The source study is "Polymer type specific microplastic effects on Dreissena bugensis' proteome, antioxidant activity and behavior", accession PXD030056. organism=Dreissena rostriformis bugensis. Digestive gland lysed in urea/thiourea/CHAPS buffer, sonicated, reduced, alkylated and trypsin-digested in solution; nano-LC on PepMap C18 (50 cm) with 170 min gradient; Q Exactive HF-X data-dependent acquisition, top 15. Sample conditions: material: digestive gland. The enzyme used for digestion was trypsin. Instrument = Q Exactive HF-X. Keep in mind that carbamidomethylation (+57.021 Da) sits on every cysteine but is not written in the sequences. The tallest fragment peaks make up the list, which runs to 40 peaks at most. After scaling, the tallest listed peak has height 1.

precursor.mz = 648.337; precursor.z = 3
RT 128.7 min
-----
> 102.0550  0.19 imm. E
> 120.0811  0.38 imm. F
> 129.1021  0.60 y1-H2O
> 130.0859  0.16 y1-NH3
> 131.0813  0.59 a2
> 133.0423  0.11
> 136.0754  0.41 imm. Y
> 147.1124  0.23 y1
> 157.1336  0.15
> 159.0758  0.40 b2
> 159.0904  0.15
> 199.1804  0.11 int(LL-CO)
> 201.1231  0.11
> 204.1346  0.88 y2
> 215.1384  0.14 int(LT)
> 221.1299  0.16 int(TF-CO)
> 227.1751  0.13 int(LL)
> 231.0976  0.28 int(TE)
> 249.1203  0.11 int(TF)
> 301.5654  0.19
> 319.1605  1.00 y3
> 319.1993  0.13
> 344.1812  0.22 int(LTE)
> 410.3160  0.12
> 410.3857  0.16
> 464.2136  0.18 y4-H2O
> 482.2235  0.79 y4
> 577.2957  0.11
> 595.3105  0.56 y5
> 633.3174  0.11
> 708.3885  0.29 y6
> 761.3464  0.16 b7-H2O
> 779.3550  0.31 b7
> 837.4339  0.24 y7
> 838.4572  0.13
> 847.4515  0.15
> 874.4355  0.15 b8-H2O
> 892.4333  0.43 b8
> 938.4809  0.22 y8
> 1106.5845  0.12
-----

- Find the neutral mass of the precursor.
  That works out to 1941.989 Da: (m/z − 1.00728) × 3.

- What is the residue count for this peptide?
  17 residues.

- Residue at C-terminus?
  K, lysine.

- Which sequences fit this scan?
  SATFDKELLTEILYN(+0.98)GK
P(correct): 99%

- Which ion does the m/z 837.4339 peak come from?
  m/z 837.4339 is due to y7, that is, the last 7 residues (EILYNGK), charge 1+.

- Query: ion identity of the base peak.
  The signal at m/z 319.1605 is annotated y3: the last 3 residues (NGK), charge 1+.

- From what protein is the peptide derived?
  Acyl-coenzyme A oxidase (DPMN_183113, A0A9D4DHL7, Dreissena polymorpha), residues 38 to 54.